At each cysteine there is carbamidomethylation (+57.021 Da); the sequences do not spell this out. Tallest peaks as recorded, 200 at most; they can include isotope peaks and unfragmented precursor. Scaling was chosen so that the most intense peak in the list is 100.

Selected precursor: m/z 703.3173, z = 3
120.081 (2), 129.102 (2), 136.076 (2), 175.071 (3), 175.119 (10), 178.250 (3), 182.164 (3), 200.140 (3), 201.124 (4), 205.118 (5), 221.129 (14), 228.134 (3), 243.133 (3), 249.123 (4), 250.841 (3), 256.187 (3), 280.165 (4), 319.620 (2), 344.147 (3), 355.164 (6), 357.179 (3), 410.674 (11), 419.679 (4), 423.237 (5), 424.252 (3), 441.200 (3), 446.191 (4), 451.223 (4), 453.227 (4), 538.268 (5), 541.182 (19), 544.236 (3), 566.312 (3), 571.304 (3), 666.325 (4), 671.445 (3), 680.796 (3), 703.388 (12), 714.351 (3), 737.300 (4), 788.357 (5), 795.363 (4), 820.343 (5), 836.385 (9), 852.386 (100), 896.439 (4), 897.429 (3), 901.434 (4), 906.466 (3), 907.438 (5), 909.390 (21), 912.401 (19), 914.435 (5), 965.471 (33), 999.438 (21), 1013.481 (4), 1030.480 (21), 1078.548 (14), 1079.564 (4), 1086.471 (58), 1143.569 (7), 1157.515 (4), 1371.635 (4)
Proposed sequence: HCDQPVTAISSGCELFMR (prob. 99%)
Modified residues: only the fixed ones | Molecular formula: C87H138N26O29S3 | Theoretical neutral mass: 2106.9285 Da | Mass error: +0.7 ppm | Matched intensity: 35% | Bond coverage: 11 of 17 | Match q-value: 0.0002 | Measured neutral mass: 2106.930 Da | Stretches of unproven order: H1-Q4, G12-E14, F16-M17
Peak assignments:
120.081,Imm-F
175.119,y1
319.620,b5^2
410.674,b7-H2O^2
419.679,b7^2
446.191,b8-H2O^2
453.227,y3
541.182,b4
566.312,y4
737.300,b6
820.343,b7-H2O
909.390,b8
912.401,y7
999.438,y8
1086.471,y9
1371.635,y12

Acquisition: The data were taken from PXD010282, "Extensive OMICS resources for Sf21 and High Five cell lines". Organisms in this study: Spodoptera frugiperda and Trichoplusia ni. Sample details: strain: High Five; material: cells; extract: tryptic peptides, high pH reversed-phase prefractionated; method: MaxQuant Andromeda peak list, HCD FTMS. The digesting enzyme was trypsin. Peaks come from MaxQuant's processed lists, in which most multiply charged fragments are given as 1+.